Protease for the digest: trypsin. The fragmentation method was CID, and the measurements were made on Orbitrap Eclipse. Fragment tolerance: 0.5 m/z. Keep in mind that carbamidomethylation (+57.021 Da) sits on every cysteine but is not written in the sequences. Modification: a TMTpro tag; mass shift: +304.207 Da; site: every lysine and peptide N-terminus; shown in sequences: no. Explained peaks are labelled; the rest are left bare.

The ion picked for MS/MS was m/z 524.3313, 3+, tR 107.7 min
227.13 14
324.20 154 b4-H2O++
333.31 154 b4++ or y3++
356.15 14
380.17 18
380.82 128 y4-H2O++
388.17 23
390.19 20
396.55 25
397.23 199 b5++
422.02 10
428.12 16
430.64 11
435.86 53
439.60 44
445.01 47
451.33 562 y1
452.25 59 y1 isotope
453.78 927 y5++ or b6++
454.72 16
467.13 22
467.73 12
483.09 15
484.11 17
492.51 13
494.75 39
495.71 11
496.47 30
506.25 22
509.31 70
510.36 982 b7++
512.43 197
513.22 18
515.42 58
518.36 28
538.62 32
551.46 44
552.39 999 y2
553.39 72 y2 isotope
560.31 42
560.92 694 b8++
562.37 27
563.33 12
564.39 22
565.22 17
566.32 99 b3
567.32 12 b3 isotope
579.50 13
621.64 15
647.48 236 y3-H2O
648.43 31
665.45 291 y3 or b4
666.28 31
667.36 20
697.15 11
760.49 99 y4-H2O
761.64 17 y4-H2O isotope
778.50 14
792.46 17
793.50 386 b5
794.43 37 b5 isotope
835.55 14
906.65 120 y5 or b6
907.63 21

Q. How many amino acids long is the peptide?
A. Peptide length = 9 residues.

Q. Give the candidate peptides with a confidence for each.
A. GGFVQILTK (confidence 99%)

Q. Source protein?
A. Zinc finger protein 407 (ZNF407, Q9C0G0), residues 278 to 286.

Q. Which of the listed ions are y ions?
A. y1 and y2.